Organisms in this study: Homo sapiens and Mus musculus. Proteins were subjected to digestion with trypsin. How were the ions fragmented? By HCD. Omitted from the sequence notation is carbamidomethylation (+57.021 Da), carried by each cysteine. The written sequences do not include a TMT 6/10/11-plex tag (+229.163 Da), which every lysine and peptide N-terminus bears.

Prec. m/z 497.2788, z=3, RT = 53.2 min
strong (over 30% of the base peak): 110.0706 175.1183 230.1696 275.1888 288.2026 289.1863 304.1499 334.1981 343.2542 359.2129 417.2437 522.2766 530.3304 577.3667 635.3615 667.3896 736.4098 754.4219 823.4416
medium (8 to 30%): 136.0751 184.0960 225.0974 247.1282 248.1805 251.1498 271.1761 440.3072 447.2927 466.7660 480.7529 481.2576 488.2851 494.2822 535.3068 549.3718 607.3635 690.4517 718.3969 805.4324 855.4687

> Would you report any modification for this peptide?
None.

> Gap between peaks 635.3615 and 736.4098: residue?
Here the gap is 101.0483, a match for threonine (T) with its residue mass of 101.0477.

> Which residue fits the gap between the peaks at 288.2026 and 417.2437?
Observed 129.0411, residue mass 129.0426, matched to glutamate (E).

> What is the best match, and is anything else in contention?
EYLTSHLEIR
Est. probability: 99%

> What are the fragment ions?
- 522.28: b(2)
- 530.33: y(4)
- 110.07: Imm-H
- 288.20: y(2)
- 635.36: b(3)
- 359.21: b(1)
- 417.24: y(3)
- 736.41: b(4)
- 175.12: y(1)
- 667.39: y(5)
- 823.44: b(5)
- 334.20: y(5)++
- 230.17: whole tag
- 754.42: y(6)
- 805.43: b(5)-H2O
- 718.40: b(4)-H2O
- 494.28: a(2)
- 855.47: y(7)
- 225.10: int SH
- 251.15: int HL
- 271.18: y(2)-NH3
- 607.36: a(3)
- 481.26: b(6)++ isotope
- 136.08: Imm-Y
- 480.75: b(6)++

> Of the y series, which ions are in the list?
y1, y2, y3, y4, y5, y6 and y7.

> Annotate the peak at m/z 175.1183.
The peak at m/z 175.1183 belongs to y(1), i.e. the last residue (R), charge 1+.

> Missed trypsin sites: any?
No missed sites.